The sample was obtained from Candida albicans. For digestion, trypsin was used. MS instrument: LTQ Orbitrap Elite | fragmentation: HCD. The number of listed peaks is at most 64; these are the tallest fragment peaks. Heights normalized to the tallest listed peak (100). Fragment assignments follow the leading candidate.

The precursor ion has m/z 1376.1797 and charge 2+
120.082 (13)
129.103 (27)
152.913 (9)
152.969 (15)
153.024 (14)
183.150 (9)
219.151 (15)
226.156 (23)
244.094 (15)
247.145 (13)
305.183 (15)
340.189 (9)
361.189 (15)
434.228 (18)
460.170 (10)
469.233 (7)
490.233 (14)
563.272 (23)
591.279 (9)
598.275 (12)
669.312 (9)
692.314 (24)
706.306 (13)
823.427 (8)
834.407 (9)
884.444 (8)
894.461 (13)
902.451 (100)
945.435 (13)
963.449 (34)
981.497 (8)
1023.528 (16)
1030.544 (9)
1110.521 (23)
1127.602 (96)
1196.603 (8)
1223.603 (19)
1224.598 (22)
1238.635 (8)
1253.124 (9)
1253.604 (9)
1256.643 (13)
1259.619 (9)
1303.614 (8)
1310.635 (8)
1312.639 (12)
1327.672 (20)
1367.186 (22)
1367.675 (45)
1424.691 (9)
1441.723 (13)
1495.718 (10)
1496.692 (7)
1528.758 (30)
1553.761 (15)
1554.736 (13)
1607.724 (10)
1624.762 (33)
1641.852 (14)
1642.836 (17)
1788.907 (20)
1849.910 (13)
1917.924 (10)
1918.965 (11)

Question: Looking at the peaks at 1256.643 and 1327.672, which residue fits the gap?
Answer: The gap comes to 71.029. The residue that fits is alanine (A), residue mass 71.037.

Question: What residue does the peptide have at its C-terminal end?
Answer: Lysine, K.

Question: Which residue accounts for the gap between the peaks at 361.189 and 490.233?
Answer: The difference is 129.044, which corresponds to glutamate (E), residue mass 129.043.

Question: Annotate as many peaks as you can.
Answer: 120.082 -> immonium F, 129.103 -> y1-H2O+, 219.151 -> a2+, 226.156 -> PK internal, 244.094 -> NE internal, 247.145 -> b2+, 305.183 -> y3+, 340.189 -> PIE internal, 361.189 -> b3+, 434.228 -> y4+, 460.170 -> NETD internal, 469.233 -> PIEE internal, 490.233 -> b4+, 563.272 -> y5+, 591.279 -> b5+, 598.275 -> PIEEE internal, 669.312 -> PIEEEA internal, 692.314 -> y6+, 706.306 -> b6+, 834.407 -> b7+, 884.444 -> y8-H2O+, 902.451 -> y8+, 945.435 -> b8-H2O+, 963.449 -> b8+, 1023.528 -> y18++, 1030.544 -> y9+, 1110.521 -> b9+, 1127.602 -> y10+, 1223.603 -> b10+, 1224.598 -> b10+ isotope, 1238.635 -> y11-H2O+, 1253.124 -> y22++, 1256.643 -> y11+, 1259.619 -> b22++, 1310.635 -> b11+, 1327.672 -> y12+, 1367.186 -> p-H2O++, 1367.675 -> p-NH3++, 1424.691 -> b12+, 1441.723 -> y13+, 1495.718 -> b13+, 1528.758 -> y14+, 1607.724 -> b14-NH3+, 1624.762 -> b14+, 1641.852 -> y15+, 1788.907 -> y16+, 1849.910 -> b16+

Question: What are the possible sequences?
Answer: VFNETDKEFLSNAEPKPIEEEASK, 0.99

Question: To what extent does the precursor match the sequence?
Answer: Against the calculated m/z of 1376.1716, the error is +5.9 ppm.

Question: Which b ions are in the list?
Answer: b2, b3, b4, b5, b6, b7, b8, b9, b10, b11, b12, b13, b14, b16 and b22.

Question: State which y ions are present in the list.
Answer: y3, y4, y5, y6, y8, y9, y10, y11, y12, y13, y14, y15, y16, y18 and y22.

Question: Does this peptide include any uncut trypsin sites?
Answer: 1 in total, after K7.